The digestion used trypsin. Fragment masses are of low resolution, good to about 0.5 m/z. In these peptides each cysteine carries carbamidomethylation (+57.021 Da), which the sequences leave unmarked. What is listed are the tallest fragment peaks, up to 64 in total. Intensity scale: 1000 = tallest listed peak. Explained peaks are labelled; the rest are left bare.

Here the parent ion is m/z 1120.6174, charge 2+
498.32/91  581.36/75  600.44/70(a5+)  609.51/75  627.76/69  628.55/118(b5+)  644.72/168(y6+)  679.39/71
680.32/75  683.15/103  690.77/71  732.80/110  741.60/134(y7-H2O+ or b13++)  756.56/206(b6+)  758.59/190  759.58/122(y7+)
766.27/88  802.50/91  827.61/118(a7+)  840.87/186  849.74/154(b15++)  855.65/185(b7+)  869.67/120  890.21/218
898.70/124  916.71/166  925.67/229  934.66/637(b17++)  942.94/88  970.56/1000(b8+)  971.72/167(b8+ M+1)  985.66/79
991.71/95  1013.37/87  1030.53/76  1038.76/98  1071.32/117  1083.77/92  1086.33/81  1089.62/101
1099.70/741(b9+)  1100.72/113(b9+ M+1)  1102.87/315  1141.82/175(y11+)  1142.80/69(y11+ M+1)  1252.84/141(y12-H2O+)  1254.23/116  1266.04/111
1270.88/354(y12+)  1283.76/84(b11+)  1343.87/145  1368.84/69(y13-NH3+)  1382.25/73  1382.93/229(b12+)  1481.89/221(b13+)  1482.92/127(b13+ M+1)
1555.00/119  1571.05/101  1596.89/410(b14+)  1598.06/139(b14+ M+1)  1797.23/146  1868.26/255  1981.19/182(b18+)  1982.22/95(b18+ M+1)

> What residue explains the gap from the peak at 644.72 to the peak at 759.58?
Spacing 114.86 -> aspartate (D), residue mass 115.03.

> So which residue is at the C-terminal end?
Lysine, written K.

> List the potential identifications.
RFQPVQVDEPSVVDTVAILK (prob. 99%)

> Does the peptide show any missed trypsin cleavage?
The sequence shows 1: after R1.

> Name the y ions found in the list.
y6, y7, y11 and y12.